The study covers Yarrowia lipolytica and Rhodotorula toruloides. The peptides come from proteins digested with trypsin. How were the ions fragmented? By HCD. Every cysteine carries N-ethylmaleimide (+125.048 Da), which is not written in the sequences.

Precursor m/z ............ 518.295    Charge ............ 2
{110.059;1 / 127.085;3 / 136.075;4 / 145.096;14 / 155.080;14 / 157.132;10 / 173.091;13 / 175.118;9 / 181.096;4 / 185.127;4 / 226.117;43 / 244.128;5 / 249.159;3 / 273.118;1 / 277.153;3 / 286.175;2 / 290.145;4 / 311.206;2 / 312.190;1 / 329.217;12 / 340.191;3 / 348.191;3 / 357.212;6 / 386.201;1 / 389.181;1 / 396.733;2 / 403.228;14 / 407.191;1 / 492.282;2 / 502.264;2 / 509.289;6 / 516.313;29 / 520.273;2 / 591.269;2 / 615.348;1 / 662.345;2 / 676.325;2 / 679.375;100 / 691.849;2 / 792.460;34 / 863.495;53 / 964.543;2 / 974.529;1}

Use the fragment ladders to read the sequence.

Precursor (2+) at m/z 518.295: neutral mass 1034.575 Da.

y ions in order from the C-terminus, measured from water plus a proton (19.018):
y1 175.118: +156.100 = R
y2 290.145: +115.027 = D
y3 403.228: +113.083 = L/I
y4 516.313: +113.085 = L/I
y5 679.375: +163.062 = Y
y6 792.460: +113.085 = L/I
y7 863.495: +71.035 = A
y8 964.543: +101.048 = T
Step from the final y ion to the whole peptide (MH+): 71.04 = A

b-ion ladder, read starting at the N-terminus, from a single proton (1.007):
b2 173.091: +172.084 = a mass that would fit A + T
b3 244.128: +71.037 = A
b4 357.212: +113.084 = L/I
b5 520.273: +163.061 = Y

ATAIYLIDR is the matched peptide, and its calculated mass is 1034.576 Da. These steps cannot tell L from I.

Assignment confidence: 99%
Peaks accounted for:
y1: 175.12
y2: 290.15
y3: 403.23
y4: 516.31
y5: 679.38
y5^2+: 340.19
y6: 792.46
y6^2+: 396.73
y7: 863.50
y8: 964.54
b2: 173.09
b3: 244.13
b4: 357.21
b5: 520.27
y2-17: 273.12
y3-17: 386.20
y5-17: 662.35
b2-18: 155.08
b3-18: 226.12
b5-18: 502.26
b6-18: 615.35
a2: 145.10
a4: 329.22
a5: 492.28
precursor-18^2+: 509.29
internal-AI-28: 157.13
internal-AI: 185.13
internal-IY-28: 249.16
internal-IY: 277.15
internal-TAI: 286.18
internal-AIY: 348.19
imm. Y: 136.08